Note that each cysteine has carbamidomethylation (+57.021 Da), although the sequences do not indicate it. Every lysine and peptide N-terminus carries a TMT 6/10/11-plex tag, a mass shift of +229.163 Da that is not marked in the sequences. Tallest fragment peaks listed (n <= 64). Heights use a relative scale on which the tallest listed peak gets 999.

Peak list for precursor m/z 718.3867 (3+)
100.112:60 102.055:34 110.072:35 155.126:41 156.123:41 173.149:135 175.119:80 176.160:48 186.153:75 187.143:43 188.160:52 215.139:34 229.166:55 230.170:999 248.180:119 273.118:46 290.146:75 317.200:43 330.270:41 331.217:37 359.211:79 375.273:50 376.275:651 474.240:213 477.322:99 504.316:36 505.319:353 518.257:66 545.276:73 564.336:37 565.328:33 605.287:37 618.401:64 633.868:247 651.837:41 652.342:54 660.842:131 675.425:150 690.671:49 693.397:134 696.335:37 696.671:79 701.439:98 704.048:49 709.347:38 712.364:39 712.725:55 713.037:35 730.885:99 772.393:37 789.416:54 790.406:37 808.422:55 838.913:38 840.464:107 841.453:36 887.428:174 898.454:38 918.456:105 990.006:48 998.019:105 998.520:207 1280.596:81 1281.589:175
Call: EDALNDTKDSETK
ID confidence: almost certain
Elemental formula: C82[13C]12H156N19[15N]3O34
Calculated mass: 2152.1468 Da
Precursor error: -4.0 ppm
Bonds covered: 8 of 12
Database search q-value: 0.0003
From protein: Clusterin (CLU, P25473)
Position in protein: 82-94
Observed mass: 2152.138 Da
Stretches of unproven order: L4-D6, T7-K8, S10-E11
Fragment annotation:
376.275	y1
477.322	y2
693.397	y4
808.422	y5
633.868	y7^2
840.464	y11^2
359.211	b1
474.240	b2
545.276	b3
887.428	b6
730.885	b9^2
838.913	b11^2
790.406	y5-18
331.217	a1
102.055	imm. E
230.170	tag ion

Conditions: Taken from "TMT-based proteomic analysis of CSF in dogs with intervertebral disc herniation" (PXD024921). Sample from Canis lupus familiaris. CSF proteins (35 µg) reduced, alkylated, acetone-precipitated, trypsin-digested, TMT 10-plex labelled with pooled internal standard (131); nano-LC on 50 cm PepMap C18, 120 min gradient, Q Exactive Plus positive DDA Top8. The digestion used trypsin. What were the spectra measured on? Q Exactive Plus.